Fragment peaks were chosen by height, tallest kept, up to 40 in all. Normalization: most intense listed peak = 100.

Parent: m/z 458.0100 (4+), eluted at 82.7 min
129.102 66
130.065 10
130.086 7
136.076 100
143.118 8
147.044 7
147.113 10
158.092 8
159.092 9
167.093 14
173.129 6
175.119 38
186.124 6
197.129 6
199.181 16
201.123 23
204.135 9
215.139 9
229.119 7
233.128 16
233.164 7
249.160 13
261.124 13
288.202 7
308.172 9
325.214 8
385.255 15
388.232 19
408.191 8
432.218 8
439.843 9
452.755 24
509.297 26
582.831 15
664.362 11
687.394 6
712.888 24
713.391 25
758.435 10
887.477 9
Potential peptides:
1) YLKPYFLEAYRPIR, confident
PTMs: none
Formula: C90H133N21O20
Theoretical neutral mass: 1828.0036 Da
From protein: Transitional endoplasmic reticulum ATPase (VCP, P55072)
Protein positions: 134-147
Organism: Homo sapiens
Observed mass: 1828.011 Da
What each peak is:
imm(Y) 136.076
y1-NH3 158.092
y1 175.119
int. PY-CO 233.128
a2 249.160
int. PY 261.124
y2 288.202
y3 385.255
y6^2 388.232
int. PYF 408.191
y7^2 452.755
y8^2 509.297
y9^2 582.831
y10^2 664.362
y5-NH3 687.394
y11^2 712.888
y11^2 isotope 713.391
y6-NH3 758.435
y7-NH3 887.477

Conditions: Biological source: Homo sapiens. Sample conditions: material: lymph node metastasis tissue; clinical group: metastatic melanoma; extract: tryptic peptides, SCX fractionated; method: nano-LC C18, Q Exactive top10 DDA; fraction: SCX fraction 500 mM KCl. Which fragmentation method? HCD.